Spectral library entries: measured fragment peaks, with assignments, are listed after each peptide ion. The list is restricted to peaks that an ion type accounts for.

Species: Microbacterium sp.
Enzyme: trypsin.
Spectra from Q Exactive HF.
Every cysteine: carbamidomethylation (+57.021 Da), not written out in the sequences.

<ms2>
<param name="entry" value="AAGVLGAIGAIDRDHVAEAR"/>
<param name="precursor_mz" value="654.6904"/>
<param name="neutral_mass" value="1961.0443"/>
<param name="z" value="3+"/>
<mz>953.486 910.494 832.455 775.909 682.368 545.307 446.238 412.258 384.261 341.219 313.188 299.172 271.177 270.182 246.157 242.151 228.134 200.104 175.119 171.113 158.093 157.098 143.082</mz>
<intensity>3 2 20 16 33 4 3 4 18 11 8 53 98 8 63 13 18 100 27 4 2 4 44</intensity>
<annotation>"y8" "y18++" "y16++" "y15++" "y6" "y5" "y4" "b5" "a5" "internal AGVL" "internal AIGA" "b4" "a4" "internal GVL" "y2" "internal LGA" "internal AGV" "b3" "y1" "internal LG" "y1-NH3" "internal GV" "b2"</annotation>
</ms2>
Confidence: 0.99

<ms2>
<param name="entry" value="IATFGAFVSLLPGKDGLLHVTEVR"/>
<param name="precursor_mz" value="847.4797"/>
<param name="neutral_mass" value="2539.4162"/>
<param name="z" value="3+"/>
<mz>1733.986 1646.962 1533.880 1420.792 1403.773 1323.736 1266.713 1138.623 1128.141 1054.595 1023.594 990.572 917.530 917.034 876.461 867.501 853.489 823.980 789.435 767.436 740.405 710.899 690.360 662.373 603.346 568.307 561.299 543.292 504.277 490.267 472.252 447.263 423.200 415.232 398.205 377.182 375.200 334.177 316.167 314.207 306.145 300.191 288.135 286.176 283.176 282.181 276.134 274.187 268.166 249.123 247.144 231.114 221.128 219.149 205.097 201.124 185.128 175.119</mz>
<intensity>8 2 12 100 4 8 3 17 2 8 25 6 9 6 3 7 13 3 3 6 21 26 5 3 13 7 3 5 12 3 3 3 4 5 6 10 4 4 3 3 10 5 3 24 13 9 14 26 19 7 4 4 20 3 4 10 40 11</intensity>
<annotation>"y16" "y15" "y14" "y13" "y13-NH3" "y12" "y11" "y10" "y21++" "y20++" "y9" "y18++" "y17++ isotope" "y17++" "b9-H2O" "y16++" "y7" "y15++" "b8-H2O" "y14++" "y6" "y13++" "b7-H2O" "y12++" "y5" "internal PGKDGL" "b6" "b6-H2O" "y4" "b5" "b5-H2O" "internal FVSL" "internal FGAF" "b4-H2O" "internal PGKD" "internal ATFG" "internal GAFV" "internal FVS" "internal FVS-H2O" "internal SLL" "internal TFG" "internal VSL" "internal TFG-H2O" "b3" "internal PGK" "internal VSL-H2O" "internal FGA" "y2" "b3-H2O" "internal TF" "internal FV" "internal TF-H2O" "internal TF-CO" "internal FV-CO" "internal FG" "internal SL" "b2" "y1"</annotation>
</ms2>
Confidence: 0.99

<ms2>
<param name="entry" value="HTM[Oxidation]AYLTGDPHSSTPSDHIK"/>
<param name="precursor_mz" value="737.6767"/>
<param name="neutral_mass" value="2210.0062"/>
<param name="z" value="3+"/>
<mz>1006.424 988.422 971.480 942.428 884.439 733.338 696.367 620.249 457.189 397.256 382.140 322.150 260.196 251.148 239.114 235.119 207.124</mz>
<intensity>52 24 41 28 18 9 23 6 6 19 8 6 21 7 22 100 20</intensity>
<annotation>"b9" "b9-H2O" "y9" "b9-CH4SO" "y8" "b6" "y6" "b5" "b4" "y3" "internal M[Oxidation]AY" "b3-CH4SO" "y2" "internal HI" "b2" "internal PH" "internal PH-CO"</annotation>
</ms2>
Confidence: 0.99

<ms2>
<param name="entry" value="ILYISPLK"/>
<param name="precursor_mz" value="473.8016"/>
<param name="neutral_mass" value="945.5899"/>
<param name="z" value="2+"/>
<mz>833.516 720.431 444.281 357.250 227.175 199.180 147.113 136.076 129.103 86.097 70.066</mz>
<intensity>3 18 10 20 13 36 8 12 4 100 12</intensity>
<annotation>"y7" "y6" "y4" "y3" "b2" "a2" "y1" "immonium Y" "y1-H2O" "immonium L/I" "immonium P"</annotation>
</ms2>
Confidence: 0.99